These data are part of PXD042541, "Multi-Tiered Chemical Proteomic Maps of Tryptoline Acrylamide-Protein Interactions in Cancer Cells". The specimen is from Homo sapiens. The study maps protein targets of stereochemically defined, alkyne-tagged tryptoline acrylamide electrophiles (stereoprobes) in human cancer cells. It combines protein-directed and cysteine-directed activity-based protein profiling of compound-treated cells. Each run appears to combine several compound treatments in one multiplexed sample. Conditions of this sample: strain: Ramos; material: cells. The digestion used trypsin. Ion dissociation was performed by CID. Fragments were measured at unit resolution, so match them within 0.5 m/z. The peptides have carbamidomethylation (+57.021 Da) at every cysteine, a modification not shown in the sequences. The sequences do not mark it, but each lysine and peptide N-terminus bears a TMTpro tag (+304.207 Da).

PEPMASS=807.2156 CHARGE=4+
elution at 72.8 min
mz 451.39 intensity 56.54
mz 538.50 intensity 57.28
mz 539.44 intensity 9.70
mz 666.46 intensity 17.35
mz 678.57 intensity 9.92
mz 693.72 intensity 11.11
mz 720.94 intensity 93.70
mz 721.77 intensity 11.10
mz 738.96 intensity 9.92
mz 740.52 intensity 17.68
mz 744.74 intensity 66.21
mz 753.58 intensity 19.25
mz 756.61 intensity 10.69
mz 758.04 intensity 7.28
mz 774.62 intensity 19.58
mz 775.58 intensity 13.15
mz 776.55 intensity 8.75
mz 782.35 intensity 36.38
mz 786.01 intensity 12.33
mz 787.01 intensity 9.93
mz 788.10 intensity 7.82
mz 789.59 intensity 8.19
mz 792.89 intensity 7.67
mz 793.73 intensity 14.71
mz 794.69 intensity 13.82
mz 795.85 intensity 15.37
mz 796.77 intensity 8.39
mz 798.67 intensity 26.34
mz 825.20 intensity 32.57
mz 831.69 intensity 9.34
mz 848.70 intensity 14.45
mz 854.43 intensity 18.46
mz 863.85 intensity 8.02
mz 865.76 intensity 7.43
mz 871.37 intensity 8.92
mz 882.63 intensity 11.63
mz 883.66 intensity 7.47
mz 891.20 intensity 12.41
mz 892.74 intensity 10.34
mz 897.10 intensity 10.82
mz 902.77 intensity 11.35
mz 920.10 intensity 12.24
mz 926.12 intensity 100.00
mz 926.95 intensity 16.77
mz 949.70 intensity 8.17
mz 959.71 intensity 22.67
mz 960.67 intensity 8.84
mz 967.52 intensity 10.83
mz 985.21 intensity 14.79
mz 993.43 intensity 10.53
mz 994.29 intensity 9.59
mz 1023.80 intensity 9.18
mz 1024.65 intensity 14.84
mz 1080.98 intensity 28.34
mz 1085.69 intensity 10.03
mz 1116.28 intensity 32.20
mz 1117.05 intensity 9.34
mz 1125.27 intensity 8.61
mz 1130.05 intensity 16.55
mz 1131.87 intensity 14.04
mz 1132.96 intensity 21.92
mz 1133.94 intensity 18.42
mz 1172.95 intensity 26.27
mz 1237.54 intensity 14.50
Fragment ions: 451.39 -> y1, 538.50 -> y2, 666.46 -> y3, 753.58 -> y4, 882.63 -> y5, 1085.69 -> y14²⁺, 831.69 -> b6, 959.71 -> b7, 902.77 -> b12²⁺, 1080.98 -> b15²⁺, 1116.28 -> b16²⁺, 1172.95 -> b17²⁺, 1237.54 -> b18²⁺, 539.44 -> y2 M+1, 883.66 -> y5 M+1, 960.67 -> b7 M+1
Candidate: TGPLSAQPSVEKENLAIESQSK [99%]
Modifications: only the fixed ones | Precursor mass error: +8.0 ppm | Explained intensity: 29% | Measured neutral mass: 3224.833 Da